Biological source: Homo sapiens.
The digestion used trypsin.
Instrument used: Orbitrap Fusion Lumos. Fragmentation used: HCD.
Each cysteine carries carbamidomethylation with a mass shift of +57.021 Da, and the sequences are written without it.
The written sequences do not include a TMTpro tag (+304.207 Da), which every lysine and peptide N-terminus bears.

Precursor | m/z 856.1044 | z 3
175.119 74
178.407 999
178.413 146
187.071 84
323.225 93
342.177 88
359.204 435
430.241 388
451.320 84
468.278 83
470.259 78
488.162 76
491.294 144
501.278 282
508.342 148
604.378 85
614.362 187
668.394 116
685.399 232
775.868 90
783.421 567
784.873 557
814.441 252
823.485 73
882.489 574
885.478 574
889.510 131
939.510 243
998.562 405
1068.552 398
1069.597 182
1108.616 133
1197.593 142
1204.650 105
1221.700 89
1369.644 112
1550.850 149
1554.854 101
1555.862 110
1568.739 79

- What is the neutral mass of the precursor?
  That works out to 2565.291 Da: (m/z − 1.00728) × 3.

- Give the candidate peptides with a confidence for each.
  - YSLDVGEEGDQAIAEALAAPSR - 99%

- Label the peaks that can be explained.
  175.119	y1+
187.071	int GE
342.177	y3-NH3+
359.204	y3+
430.241	y4+
468.278	b1+
501.278	y5+
614.362	y6+
668.394	b3+
685.399	y7+
783.421	b4+
814.441	y8+
882.489	b5+
885.478	y9+
939.510	b6+
998.562	y10+
1068.552	b7+
1069.597	y11+
1197.593	b8+
1369.644	b10+
1568.739	b12+

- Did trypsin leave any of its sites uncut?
  Missed cleavages: none.

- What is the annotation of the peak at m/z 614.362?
  m/z: 614.362 | Ion: y6+ | Description: the last 6 residues (LAAPSR), charge 1+

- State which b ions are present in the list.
  b1, b3, b4, b5, b6, b7, b8, b10 and b12.